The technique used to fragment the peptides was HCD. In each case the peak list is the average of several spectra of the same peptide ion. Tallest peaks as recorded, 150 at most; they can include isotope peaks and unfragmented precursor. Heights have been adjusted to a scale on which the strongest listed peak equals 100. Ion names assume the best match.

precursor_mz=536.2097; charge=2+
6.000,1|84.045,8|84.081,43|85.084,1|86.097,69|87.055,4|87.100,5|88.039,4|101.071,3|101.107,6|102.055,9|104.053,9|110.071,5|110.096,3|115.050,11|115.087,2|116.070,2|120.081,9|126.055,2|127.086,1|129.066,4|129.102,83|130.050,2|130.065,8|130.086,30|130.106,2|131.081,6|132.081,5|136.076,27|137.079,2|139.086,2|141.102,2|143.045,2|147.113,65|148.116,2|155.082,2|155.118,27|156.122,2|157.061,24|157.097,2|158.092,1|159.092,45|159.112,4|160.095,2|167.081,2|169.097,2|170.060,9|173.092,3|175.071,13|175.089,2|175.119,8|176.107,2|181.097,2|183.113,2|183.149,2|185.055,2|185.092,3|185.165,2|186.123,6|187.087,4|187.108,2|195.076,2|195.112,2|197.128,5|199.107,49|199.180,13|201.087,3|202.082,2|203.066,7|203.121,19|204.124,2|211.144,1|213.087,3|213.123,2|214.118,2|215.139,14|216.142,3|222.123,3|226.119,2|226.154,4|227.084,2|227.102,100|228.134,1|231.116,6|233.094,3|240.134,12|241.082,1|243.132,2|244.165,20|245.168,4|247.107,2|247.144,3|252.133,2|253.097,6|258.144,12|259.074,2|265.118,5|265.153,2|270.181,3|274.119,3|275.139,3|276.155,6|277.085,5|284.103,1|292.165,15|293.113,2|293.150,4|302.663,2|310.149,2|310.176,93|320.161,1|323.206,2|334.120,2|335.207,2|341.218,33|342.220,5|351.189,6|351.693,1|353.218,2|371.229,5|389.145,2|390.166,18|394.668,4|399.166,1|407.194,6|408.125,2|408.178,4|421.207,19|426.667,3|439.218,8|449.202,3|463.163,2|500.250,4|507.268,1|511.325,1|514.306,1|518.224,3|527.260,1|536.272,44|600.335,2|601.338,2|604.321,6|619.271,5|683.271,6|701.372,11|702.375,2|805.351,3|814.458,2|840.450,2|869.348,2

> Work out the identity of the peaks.
ion	m/z
imm. E-H2O	84.045
imm. K-NH3	84.081
imm. K-NH3 13C	85.084
imm. D	88.039
imm. K	101.107
imm. E	102.055
imm. M	104.053
y1-H2O	129.102
y1-NH3	130.086
y1	147.113
y1 13C	148.116
imm. W	159.092
imm. W 13C	160.095
a2	175.071
b2-H2O	185.055
b2	203.066
y2-H2O	258.144
y2	276.155
b3	389.145
y3-NH3	390.166
y3	407.194
y6-NH3^2	426.667
y4-H2O	518.224
y5-CH4SO	619.271
y5	683.271
y6-CH4SO	805.351
y6	869.348

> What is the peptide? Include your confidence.
SDWM[Oxidation]EMEK, probability 99%

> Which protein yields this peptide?
Peptide chain release factor RF3 (prfC, P0A7I4), residues 57 to 64.

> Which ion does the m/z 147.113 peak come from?
For m/z 147.113, the assignment is y1: the last residue (K), charge 1+.

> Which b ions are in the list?
b2 and b3.

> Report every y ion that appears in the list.
y1, y2, y3, y5 and y6.